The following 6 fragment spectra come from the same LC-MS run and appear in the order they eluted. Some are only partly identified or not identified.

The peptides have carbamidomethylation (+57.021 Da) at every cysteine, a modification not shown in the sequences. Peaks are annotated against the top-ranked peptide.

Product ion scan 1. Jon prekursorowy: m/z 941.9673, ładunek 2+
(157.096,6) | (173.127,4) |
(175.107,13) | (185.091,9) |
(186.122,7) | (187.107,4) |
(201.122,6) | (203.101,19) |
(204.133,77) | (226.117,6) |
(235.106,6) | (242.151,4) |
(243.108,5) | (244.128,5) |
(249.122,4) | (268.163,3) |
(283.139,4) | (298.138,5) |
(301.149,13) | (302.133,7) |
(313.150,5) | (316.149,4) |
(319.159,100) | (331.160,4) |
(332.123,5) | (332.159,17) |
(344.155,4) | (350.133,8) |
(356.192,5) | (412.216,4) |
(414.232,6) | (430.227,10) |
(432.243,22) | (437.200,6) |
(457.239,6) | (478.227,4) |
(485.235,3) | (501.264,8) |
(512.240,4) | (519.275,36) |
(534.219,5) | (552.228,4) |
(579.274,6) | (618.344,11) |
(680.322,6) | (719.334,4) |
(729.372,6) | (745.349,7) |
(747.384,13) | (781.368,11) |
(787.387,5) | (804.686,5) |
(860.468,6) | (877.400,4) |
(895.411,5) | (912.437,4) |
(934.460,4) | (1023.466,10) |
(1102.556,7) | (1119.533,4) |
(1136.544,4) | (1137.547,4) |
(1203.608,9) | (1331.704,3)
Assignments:
173.127	SL-CO internal
175.107	a2
185.091	b2-H2O
186.122	y2-H2O
187.107	y2-NH3
201.122	SL internal
203.101	b2
204.133	y2
235.106	FS internal
242.151	QI internal
243.108	NQ internal
244.128	DK internal
249.122	TF internal
298.138	EVS-H2O internal
301.149	y3-H2O
302.133	y3-NH3
313.150	SDK-H2O internal
316.149	EVS internal
319.159	y3
331.160	SDK internal
332.123	FSD-H2O internal
332.159	b3-H2O
344.155	TNQ internal
350.133	FSD internal
356.192	NQI internal
414.232	y4-H2O
432.243	y4
437.200	b4
457.239	TNQI internal
478.227	FSDK internal
485.235	NQIE internal
501.264	y5-H2O
512.240	b9 2+
519.275	y5
534.219	b5-H2O
552.228	b5
618.344	y6
680.322	b6
729.372	y7-H2O
747.384	y7
781.368	b7
860.468	y8
877.400	b8-H2O
895.411	b8
1023.466	b9
1119.533	b10-NH3
1136.544	b10
1137.547	b10 isotope
1203.608	y11
1331.704	y12
ID: TTFSDKTNQIEVSLN(deam)GK
Chance of being right: 99%
Lower-ranked matches: none
Monoisotopic mass: 1881.9320 Da; From protein: Uncharacterized protein (Fjoh_2853, A5FFZ4); Taxon: Flavobacterium johnsoniae; Precursor neutral mass: 1881.920 Da

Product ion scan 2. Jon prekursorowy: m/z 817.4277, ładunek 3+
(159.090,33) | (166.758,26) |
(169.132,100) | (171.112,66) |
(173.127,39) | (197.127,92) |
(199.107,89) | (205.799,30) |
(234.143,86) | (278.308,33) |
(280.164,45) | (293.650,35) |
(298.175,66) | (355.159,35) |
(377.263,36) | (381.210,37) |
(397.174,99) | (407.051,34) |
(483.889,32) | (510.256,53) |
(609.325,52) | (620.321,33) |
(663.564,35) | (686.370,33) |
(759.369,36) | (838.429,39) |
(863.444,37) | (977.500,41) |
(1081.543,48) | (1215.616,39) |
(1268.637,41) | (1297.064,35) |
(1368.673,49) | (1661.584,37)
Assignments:
159.090	Imm-W
169.132	PV-CO internal
171.112	a2
197.127	PV internal
199.107	b2
234.143	y2
280.164	b3-H2O
298.175	b3
381.210	b4-H2O
397.174	y3
510.256	y4
609.325	y5
838.429	y7
1081.543	y9
1368.673	y11
ID: TPVTVIDKEVTWDKTQVIM(diox)SK
Chance of being right: 40%
Lower-ranked matches: none
Precursor neutral mass: 2449.261 Da

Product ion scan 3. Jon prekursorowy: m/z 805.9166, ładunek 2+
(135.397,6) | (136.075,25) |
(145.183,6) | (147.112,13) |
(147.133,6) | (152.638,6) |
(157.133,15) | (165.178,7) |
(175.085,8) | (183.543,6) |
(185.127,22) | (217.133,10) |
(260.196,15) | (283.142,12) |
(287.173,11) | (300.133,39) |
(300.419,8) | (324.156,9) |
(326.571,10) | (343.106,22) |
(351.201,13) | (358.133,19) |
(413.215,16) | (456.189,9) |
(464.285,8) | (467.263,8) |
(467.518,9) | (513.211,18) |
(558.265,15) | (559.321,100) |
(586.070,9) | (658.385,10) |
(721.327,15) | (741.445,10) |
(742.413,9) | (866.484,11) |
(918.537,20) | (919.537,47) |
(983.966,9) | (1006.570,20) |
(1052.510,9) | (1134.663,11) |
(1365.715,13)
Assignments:
136.075	Imm-Y
147.112	y1
157.133	a2
185.127	b2
260.196	y2
413.215	PW(ox)I internal
559.321	y4
658.385	y5
866.484	y7
1052.510	b9
ID: LAFYSYAHVPW(ox)IK
Chance of being right: 70%
Lower-ranked matches: none
Precursor neutral mass: 1609.819 Da

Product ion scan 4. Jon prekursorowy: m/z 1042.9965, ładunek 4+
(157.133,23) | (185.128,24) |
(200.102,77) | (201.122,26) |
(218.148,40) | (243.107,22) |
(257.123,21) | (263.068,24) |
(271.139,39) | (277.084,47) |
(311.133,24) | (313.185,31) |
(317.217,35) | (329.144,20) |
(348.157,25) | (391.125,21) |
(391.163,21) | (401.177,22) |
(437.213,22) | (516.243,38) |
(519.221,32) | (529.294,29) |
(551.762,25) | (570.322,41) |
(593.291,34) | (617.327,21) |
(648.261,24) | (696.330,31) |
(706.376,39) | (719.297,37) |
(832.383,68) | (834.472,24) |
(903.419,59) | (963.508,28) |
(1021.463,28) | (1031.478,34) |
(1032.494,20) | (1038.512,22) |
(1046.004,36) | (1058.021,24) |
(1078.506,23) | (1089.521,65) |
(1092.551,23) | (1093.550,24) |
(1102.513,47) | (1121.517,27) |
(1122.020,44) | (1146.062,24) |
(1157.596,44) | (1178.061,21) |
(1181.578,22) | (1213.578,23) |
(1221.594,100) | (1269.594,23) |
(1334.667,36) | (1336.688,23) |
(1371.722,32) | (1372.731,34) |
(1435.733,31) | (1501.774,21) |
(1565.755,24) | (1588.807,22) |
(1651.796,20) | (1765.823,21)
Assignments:
201.122	y2-NH3
218.148	y2
263.068	b2
271.139	AQA internal
311.133	QEA-H2O internal
313.185	LAQ internal
317.217	y3
329.144	QEA internal
391.163	b3
401.177	GTNQ internal
516.243	b9 2+
519.221	b4
551.762	b10 2+
648.261	b5
719.297	b6
832.383	b7
903.419	b8
1021.463	y17 2+
1031.478	b9
1038.512	b10-CH4SO
1089.521	y29 3+
1102.513	b10
1121.517	y19 2+
1122.020	y19 2+ isotope
1178.061	y20 2+
1213.578	y21 2+
ID: DM(ox)KQEALAQALGTNQQAISIM(diox)ENSETIEEEKLMEVAK
Chance of being right: 20%
Lower-ranked matches: DM(ox)KQEALAQALGTNQQAISIMENSETIEEEKLM(diox)EVAK, probability 15%
Localization is not certain.
Precursor neutral mass: 4167.957 Da

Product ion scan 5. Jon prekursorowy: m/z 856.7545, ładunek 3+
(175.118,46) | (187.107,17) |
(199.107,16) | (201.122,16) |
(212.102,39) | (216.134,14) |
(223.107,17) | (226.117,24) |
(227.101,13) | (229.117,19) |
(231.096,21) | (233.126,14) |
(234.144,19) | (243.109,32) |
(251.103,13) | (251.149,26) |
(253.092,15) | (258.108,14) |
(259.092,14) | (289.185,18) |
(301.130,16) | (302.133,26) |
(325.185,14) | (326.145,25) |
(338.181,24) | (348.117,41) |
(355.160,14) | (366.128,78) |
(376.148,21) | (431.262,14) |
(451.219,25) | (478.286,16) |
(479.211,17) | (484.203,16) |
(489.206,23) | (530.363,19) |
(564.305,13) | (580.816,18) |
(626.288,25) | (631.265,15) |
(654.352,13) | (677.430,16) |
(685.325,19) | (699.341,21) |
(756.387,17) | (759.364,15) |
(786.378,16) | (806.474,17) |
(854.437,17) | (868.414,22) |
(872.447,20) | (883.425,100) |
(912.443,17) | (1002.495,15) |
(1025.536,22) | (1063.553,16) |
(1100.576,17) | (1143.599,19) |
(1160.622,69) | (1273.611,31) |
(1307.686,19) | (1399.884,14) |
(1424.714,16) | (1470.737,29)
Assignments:
223.107	a2
251.103	b2
289.185	y2
348.117	b3-H2O
355.160	PQE internal
366.128	b3
451.219	a4
479.211	b4
484.203	PQEE internal
530.363	y4
580.816	y9 2+
631.265	PQEEF internal
654.352	y10 2+
677.430	y5
759.364	PQEEFK internal
806.474	y6
1143.599	y9-NH3
1160.622	y9
1307.686	y10
ID: YSDLINQTYYFPQEEFKLNK(me2)
Chance of being right: 20%
Lower-ranked matches: YSDLINQTYYFPQEEFK(me2)LNK, probability 10%
Localization is not certain.
Precursor neutral mass: 2567.242 Da

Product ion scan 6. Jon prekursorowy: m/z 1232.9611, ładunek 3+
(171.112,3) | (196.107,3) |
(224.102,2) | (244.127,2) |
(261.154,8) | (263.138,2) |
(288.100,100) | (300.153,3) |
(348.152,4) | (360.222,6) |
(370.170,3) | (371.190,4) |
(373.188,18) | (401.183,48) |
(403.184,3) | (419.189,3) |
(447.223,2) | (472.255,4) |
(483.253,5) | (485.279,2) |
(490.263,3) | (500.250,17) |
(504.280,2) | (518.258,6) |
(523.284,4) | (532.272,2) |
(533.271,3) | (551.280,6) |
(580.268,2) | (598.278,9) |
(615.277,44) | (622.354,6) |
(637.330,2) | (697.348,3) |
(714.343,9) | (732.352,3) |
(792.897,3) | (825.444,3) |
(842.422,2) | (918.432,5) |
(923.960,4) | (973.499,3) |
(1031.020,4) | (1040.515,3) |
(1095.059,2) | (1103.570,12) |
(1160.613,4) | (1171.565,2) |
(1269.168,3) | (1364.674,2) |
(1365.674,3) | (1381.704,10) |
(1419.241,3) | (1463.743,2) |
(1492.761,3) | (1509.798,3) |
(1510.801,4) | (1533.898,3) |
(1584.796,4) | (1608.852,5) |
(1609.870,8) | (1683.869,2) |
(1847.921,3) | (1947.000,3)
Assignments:
171.112	GI internal
244.127	y2-NH3
261.154	y2
263.138	VY internal
288.100	b3
300.153	GIE internal
348.152	EAF internal
360.222	y3
370.170	PGSQ internal
371.190	GIEA internal
373.188	a4
401.183	b4
419.189	DVFG internal
447.223	FGIE internal
472.255	a5
483.253	PGSQI internal
500.250	b5
523.284	y4
598.278	PGSQID internal
615.277	b6
622.354	y5
714.343	b7
918.432	b9
1095.059	y19-NH3 2+
1103.570	y19 2+
1171.565	y9
1269.168	y22 2+
1364.674	y11-NH3
1365.674	y11-NH3 isotope
1381.704	y11
1492.761	y12-NH3
1509.798	y12
1510.801	y12 isotope
1608.852	y13
ID: (ac)-GGMIVDVFGIEAFLPGSQIDVKPIRDYDVYVNK
Chance of being right: 90%
Lower-ranked matches: none
Monoisotopic mass: 3695.8909 Da; From protein: 30S ribosomal protein S1 (rpsA, A5FG81); Taxon: Flavobacterium johnsoniae; Precursor neutral mass: 3695.861 Da

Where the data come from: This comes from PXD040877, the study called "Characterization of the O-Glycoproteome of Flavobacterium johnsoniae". Derived from Flavobacterium johnsoniae UW101. Recorded for this sample: strain: UW101; material: soluble fraction; extract: SDS-PAGE gel bands, trypsin digest. Cleavage enzyme: trypsin. Instrument: Orbitrap Fusion Lumos.